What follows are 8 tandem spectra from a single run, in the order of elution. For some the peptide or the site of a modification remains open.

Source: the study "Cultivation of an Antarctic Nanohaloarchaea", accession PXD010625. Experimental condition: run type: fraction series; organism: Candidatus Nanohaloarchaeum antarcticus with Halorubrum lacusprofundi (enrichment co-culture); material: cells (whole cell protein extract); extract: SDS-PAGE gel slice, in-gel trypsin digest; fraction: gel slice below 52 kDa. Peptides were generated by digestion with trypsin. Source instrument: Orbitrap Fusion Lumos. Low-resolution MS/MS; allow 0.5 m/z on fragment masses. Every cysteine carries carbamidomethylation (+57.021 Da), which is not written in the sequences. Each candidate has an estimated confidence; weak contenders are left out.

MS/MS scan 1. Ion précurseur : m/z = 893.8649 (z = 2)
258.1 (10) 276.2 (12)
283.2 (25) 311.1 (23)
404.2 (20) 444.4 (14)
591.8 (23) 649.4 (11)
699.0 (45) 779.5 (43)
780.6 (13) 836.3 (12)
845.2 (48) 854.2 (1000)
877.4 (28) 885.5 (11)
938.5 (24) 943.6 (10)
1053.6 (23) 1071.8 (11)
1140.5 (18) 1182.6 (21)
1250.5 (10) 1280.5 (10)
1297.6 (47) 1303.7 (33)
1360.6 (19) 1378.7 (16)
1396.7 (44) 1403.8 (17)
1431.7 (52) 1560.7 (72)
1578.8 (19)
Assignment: unidentified

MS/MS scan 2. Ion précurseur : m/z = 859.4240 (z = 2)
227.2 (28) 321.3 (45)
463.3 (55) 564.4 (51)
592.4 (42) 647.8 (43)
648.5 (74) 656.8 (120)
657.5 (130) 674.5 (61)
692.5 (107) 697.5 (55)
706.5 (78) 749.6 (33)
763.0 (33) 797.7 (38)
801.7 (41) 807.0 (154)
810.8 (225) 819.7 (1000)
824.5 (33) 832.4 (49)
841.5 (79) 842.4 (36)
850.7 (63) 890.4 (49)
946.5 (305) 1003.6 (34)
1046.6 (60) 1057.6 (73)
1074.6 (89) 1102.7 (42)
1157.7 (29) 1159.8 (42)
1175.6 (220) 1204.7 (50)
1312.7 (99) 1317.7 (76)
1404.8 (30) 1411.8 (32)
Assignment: unknown

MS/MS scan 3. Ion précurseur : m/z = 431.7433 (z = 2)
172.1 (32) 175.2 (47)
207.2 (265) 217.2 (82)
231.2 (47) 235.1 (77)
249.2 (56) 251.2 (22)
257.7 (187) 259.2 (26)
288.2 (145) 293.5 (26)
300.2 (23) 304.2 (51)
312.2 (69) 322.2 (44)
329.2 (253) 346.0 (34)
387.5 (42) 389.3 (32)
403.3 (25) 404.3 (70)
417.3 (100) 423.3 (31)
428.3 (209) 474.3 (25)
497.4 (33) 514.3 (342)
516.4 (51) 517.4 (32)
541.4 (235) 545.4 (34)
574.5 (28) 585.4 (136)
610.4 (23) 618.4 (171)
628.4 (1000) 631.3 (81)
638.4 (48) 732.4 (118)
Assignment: AYSLVPGR
Conf.: high
Theoretical neutral mass: 861.4709 Da
Peak labels:
175.2 → y(1)
207.2 → a(2)
217.2 → b(2)-H2O
235.1 → b(2)
304.2 → b(3)-H2O
312.2 → y(3)-NH3
322.2 → b(3)
329.2 → y(3)
417.3 → b(4)-H2O
428.3 → y(4)
541.4 → y(5)
610.4 → y(6)-H2O
628.4 → y(6)
631.3 → b(6)

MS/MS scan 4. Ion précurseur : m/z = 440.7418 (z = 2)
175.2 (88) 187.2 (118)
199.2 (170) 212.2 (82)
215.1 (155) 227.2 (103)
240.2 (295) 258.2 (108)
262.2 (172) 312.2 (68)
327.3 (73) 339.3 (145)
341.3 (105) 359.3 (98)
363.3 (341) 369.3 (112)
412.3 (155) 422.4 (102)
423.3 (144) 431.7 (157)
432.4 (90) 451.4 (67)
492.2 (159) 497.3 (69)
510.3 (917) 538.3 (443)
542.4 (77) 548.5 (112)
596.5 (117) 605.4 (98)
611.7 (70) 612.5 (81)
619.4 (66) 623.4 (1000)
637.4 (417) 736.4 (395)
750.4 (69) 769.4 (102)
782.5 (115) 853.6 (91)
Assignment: GSLLFTDK
Conf.: high
Theoretical neutral mass: 879.4702 Da
Peak labels:
240.2 → b(3)-H2O
258.2 → b(3)
262.2 → y(2)
312.2 → y(5)^2
363.3 → y(3)
412.3 → y(7)^2
431.7 → prec-H2O^2
492.2 → y(4)-H2O
510.3 → y(4)
605.4 → y(5)-H2O
619.4 → b(6)
623.4 → y(5)
736.4 → y(6)

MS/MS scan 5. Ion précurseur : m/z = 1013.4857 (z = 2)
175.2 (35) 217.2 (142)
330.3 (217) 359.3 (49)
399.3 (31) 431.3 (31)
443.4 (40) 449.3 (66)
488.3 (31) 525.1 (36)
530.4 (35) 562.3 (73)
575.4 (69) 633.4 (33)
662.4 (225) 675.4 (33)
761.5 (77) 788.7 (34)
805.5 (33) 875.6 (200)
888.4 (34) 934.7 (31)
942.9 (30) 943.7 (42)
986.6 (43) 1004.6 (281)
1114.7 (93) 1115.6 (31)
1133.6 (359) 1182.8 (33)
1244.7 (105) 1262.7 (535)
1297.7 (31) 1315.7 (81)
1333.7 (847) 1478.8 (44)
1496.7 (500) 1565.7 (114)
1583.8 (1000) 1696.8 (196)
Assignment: unassigned

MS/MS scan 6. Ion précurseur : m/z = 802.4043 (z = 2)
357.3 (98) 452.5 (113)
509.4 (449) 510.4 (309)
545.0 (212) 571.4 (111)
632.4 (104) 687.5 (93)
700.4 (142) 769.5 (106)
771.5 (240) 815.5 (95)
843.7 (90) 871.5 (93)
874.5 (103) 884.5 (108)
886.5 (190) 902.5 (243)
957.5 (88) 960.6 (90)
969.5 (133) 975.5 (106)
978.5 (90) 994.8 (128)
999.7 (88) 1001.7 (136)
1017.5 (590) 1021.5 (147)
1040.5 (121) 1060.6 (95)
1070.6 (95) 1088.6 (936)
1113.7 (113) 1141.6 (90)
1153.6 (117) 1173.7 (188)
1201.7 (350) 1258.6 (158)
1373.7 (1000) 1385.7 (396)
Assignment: ISRVDEAMDALGDVL
Conf.: high
Theoretical neutral mass: 1602.7923 Da
Peak labels:
357.3 → b(3)
509.4 → b(9)^2
545.0 → b(10)^2
571.4 → b(5)
687.5 → b(13)^2
700.4 → b(6)
771.5 → b(7)
815.5 → y(8)-H2O
874.5 → a(8)
884.5 → b(8)-H2O
886.5 → y(9)-H2O
902.5 → b(8)
1017.5 → b(9)
1060.6 → a(10)
1070.6 → b(10)-H2O
1088.6 → b(10)
1173.7 → a(11)
1201.7 → b(11)
1258.6 → b(12)
1373.7 → b(13)

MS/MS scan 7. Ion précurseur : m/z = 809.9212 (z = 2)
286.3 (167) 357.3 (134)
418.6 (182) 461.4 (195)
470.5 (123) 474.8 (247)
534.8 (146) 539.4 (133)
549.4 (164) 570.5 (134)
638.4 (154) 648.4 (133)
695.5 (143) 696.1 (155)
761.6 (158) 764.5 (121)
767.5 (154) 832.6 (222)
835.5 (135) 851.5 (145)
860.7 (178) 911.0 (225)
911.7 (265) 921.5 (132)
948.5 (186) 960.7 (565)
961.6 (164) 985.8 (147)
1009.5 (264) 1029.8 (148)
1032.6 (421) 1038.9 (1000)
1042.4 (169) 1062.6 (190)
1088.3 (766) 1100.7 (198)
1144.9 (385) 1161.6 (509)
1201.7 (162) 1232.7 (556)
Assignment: unknown

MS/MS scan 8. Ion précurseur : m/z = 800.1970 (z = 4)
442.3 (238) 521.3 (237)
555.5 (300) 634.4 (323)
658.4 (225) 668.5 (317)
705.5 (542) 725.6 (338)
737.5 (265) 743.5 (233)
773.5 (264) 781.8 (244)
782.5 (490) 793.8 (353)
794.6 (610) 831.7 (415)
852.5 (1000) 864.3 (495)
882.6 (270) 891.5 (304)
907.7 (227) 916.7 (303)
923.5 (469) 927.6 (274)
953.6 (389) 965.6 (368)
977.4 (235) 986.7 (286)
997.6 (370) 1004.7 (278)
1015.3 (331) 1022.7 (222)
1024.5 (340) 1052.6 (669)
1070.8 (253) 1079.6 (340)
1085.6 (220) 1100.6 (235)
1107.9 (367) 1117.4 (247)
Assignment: ALTVDNHIKAGDTILVLGTGGVSIFALQFAR
Conf.: fairly high
Theoretical neutral mass: 3196.7608 Da
Peak labels:
521.3 → y(4)
634.4 → y(5)
705.5 → y(6)
725.6 → b(14)^2
781.8 → b(15)^2
831.7 → b(16)^2
852.5 → y(7)
907.7 → b(18)-H2O^2
916.7 → b(18)^2
965.6 → y(8)
986.7 → b(20)-H2O^2
1024.5 → b(21)^2
1052.6 → y(9)
1117.4 → b(23)^2